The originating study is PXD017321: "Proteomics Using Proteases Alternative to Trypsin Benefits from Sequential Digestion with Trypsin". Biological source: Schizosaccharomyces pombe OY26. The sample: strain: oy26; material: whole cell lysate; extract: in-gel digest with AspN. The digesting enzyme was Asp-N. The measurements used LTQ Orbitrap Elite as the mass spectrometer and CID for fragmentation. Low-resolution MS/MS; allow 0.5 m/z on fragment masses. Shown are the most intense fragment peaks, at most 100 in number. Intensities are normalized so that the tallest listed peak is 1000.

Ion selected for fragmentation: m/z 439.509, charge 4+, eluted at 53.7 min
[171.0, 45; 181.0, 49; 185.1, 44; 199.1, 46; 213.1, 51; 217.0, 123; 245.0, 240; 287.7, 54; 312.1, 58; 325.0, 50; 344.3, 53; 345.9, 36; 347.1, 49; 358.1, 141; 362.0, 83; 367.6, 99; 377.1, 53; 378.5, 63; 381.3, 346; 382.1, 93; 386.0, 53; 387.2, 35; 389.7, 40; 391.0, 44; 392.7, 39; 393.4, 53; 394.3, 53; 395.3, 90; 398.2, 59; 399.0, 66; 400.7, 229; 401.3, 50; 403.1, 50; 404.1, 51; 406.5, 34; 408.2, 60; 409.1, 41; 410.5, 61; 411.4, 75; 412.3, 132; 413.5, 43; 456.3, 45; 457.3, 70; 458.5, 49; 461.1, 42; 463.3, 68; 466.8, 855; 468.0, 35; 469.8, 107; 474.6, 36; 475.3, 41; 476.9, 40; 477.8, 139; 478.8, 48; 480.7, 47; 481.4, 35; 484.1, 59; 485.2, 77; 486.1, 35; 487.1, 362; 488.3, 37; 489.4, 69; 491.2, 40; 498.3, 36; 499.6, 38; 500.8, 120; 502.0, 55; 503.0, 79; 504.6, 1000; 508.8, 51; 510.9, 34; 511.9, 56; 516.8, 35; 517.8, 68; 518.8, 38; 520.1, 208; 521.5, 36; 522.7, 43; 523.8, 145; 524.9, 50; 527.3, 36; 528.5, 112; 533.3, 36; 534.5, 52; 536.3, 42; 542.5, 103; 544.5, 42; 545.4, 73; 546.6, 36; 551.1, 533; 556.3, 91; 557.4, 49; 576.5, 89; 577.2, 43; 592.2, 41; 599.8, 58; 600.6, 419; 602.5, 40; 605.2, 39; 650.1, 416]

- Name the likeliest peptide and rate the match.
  {"DEIVVVQGSRAGVVKAK": "near certain"}

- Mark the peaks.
  487.1 → y10++
551.1 → y11++ +Q
600.6 → y12++ +V
400.7 → y12+++
650.1 → y13++ +V
466.8 → y14+++ +V
504.6 → y15+++ +I
245.0 → b2 +DE
358.1 → b3 +I
457.3 → b4 +V
556.3 → b5 +V
542.5 → b10++
477.8 → y10-H2O++
217.0 → a2

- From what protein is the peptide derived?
  Vigilin 1 (vgl1, O59810), residues 1261 to 1277.

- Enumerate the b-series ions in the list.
  b2, b3, b4, b5 and b10.